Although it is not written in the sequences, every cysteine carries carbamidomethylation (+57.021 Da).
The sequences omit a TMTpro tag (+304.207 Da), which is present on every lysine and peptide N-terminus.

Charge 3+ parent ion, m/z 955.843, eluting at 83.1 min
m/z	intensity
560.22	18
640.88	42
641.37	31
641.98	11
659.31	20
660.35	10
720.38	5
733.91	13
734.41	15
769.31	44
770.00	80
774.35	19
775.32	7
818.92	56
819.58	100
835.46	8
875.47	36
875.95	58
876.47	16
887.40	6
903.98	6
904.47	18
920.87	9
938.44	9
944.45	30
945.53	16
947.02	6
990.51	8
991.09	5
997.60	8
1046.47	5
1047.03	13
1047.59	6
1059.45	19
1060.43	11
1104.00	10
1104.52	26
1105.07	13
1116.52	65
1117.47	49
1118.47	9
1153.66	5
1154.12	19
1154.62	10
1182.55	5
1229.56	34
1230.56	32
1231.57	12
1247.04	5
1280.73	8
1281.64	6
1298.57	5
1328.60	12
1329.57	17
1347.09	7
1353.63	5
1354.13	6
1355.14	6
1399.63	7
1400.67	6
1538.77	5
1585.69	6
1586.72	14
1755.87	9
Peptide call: VRPAPATPADWAVLGDGLDVGEQAR, 0.99
Theoretical neutral mass: 2864.5105 Da
Intensity explained: 58%
Bonds covered: 13 of 24
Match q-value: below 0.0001
Protein: Malonyl CoA-acyl carrier protein transacylase (KY5_7338, A0A291QLG2)
Position in protein: 1236-1260
Precursor neutral mass: 2864.507 Da
Order not shown by the fragments: V1-P3, A4-T7, P8-D10, G21-R25
Peak labels: y5 at 560.22, b10 2+ at 640.88, y6 at 659.31, y6 13C at 660.35, b11 2+ at 733.91, b12 2+ at 769.31, y7 at 774.35, y7 13C at 775.32, b13 2+ at 818.92, b14 2+ at 875.95, y8 at 887.40, b15 2+ at 904.47, y9 at 944.45, y9 13C at 945.53, b17 2+ at 990.51, b7 at 997.60, b18 2+ at 1047.03, y10 at 1059.45, y10 13C at 1060.43, b19 2+ at 1104.52, y22 2+ at 1105.07, y11 at 1116.52, y11 13C at 1117.47, y12 at 1229.56, y12 13C at 1230.56, b10 at 1280.73, b10 13C at 1281.64, y13 at 1328.60, y14 at 1399.63, y14 13C at 1400.67, y15 at 1585.69

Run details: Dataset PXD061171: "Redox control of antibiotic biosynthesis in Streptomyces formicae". Source organism: Streptomyces formicae. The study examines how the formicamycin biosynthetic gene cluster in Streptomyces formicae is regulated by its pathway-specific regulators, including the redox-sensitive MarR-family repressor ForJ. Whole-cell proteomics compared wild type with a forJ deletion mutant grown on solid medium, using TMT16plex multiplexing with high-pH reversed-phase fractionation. Experimental condition: material: whole-cell biomass; medium: SFM agar; time: 5 days growth. Proteolytic enzyme: trypsin. Fragmentation: CID; instrument: Orbitrap Eclipse. Fragment masses are of low resolution, good to about 0.5 m/z.